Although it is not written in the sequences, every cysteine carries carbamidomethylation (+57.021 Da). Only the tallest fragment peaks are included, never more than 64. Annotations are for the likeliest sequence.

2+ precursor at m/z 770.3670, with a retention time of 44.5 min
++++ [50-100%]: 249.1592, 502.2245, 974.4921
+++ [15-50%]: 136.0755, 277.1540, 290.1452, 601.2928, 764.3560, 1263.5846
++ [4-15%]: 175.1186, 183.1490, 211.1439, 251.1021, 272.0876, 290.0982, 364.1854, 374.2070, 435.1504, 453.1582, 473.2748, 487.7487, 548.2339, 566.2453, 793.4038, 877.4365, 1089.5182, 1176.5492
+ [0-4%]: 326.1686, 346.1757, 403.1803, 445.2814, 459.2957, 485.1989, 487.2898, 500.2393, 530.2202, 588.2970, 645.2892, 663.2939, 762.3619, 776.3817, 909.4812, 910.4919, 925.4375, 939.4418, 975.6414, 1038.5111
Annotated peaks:
  175.1186 y1 +R
  290.1452 y2 +D
  502.2245 y4 +PD
  601.2928 y5 +V
  764.3560 y6 +Y
  877.4365 y7 +L
  974.4921 y8 +P
  487.7487 y8(2+)
  1089.5182 y9 +D
  1176.5492 y10 +S
  1263.5846 y11 +S
  277.1540 b2 +LY
  364.1854 b3 +S
  566.2453 b5 +SD
  663.2939 b6 +P
  776.3817 b7 +L
  939.4418 b8 +Y
  1038.5111 b9 +V
  485.1989 y4-NH3
  346.1757 b3-H2O
  548.2339 b5-H2O
  645.2892 b6-H2O
  249.1592 a2
  183.1490 int(PL-CO)
  211.1439 int(PL)
  251.1021 int(YS)
  272.0876 int(SSD-H2O)
  290.0982 int(SSD)
  326.1686 int(DPL)
  374.2070 int(PLY)
  453.1582 int(YSSD)
  473.2748 int(PLYV)
  136.0755 imm. Y
Call: LYSSDPLYVPDDR
Confidence: very strong
Modified residues: none
Theoretical neutral mass: 1538.7253 Da
Mass error: -3.8 ppm
Explained intensity: 95%
Backbone bonds with an ion: 10 of 12
Source protein: Gamma-tubulin complex component 5 (TUBGCP5, Q96RT8)
Protein positions: 250-262
Neutral mass: 1538.719 Da
Order taken from the database: L1-Y2, P10-D11

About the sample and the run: The material is from Homo sapiens. Ion dissociation was performed by HCD.